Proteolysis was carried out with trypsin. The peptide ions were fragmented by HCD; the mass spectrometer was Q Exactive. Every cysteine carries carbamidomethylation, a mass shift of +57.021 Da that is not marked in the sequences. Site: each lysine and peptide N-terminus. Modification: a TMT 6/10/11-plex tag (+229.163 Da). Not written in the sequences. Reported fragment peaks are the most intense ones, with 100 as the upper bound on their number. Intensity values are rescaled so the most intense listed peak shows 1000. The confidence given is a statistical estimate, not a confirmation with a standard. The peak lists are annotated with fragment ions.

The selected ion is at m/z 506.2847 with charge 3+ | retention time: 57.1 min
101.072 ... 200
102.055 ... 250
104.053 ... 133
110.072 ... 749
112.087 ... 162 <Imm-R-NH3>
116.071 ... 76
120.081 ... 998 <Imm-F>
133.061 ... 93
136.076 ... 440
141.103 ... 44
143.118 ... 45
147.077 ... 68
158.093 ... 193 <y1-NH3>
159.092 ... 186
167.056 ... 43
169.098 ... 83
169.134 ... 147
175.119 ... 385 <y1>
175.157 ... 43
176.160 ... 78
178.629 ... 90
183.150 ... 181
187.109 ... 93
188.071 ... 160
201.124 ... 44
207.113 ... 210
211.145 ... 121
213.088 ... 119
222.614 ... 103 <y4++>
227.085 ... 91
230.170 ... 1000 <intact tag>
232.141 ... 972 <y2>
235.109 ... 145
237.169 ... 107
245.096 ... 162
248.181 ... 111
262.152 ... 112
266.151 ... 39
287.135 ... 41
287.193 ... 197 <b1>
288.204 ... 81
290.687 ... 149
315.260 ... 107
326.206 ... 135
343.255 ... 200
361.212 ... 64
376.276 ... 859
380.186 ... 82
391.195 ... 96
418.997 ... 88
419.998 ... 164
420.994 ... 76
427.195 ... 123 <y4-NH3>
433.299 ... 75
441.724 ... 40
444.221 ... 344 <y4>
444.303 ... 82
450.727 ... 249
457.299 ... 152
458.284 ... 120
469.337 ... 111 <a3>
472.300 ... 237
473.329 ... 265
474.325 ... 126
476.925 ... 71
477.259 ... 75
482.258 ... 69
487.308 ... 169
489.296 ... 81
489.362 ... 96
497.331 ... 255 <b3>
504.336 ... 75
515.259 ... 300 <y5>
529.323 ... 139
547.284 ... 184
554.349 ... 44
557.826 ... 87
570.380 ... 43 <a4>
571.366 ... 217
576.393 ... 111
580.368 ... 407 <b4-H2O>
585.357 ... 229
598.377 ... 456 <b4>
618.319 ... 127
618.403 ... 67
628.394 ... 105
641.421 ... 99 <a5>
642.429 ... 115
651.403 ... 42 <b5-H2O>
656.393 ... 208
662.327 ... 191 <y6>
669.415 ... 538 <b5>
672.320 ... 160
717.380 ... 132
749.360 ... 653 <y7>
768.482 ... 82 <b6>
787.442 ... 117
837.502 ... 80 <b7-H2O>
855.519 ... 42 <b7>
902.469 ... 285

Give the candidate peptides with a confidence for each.
GPITAVSFAPDGR 99%

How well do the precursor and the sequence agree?
+4.9 ppm, based on a calculated m/z of 506.2822.

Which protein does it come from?
WD repeat domain 7 (WDR7, A0A669EUI6), residues 1445 to 1457.